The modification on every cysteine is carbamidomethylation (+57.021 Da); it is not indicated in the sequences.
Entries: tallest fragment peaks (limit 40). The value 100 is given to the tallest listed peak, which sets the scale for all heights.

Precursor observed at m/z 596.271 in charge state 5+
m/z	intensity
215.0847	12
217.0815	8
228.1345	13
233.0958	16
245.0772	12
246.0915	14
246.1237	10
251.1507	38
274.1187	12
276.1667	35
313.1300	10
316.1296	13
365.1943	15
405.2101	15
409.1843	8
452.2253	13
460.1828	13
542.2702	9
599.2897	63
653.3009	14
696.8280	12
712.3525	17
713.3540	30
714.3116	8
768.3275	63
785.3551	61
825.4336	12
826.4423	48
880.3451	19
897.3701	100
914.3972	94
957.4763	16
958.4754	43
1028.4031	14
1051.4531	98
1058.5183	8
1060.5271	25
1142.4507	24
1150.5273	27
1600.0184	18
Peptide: IHNSSNDEMNLGSWELVHEADGHETR
Confidence: secure
Not ruled out: nothing close
Intensity explained: 76%; Backbone bonds with an ion: 18 of 25; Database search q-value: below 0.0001; Source protein: LTD domain-containing protein (A0A5K4FFR4); Species: Schistosoma mansoni; Measured neutral mass: 2976.319 Da
Ions assigned:
217.0815	int(DE-CO)
228.1345	int(NL)
245.0772	int(DE)
246.0915	int(MN)
246.1237	int(SW-CO)
251.1507	b2
274.1187	int(SW)
276.1667	y2
316.1296	int(WE)
365.1943	b3
405.2101	y3
452.2253	b4
460.1828	int(GSWE)
542.2702	y4
599.2897	y5
653.3009	b6
696.8280	y12^2
714.3116	y6
768.3275	b7
785.3551	y7
880.3451	b8-NH3
897.3701	b8
914.3972	y8
1028.4031	b9
1051.4531	y9
1142.4507	b10
1150.5273	y10

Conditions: This sample is of Schistosoma mansoni origin. Sample details: material: esophageal fragment; time: adult, 45 days after mouse infection. The enzyme used for digestion was trypsin.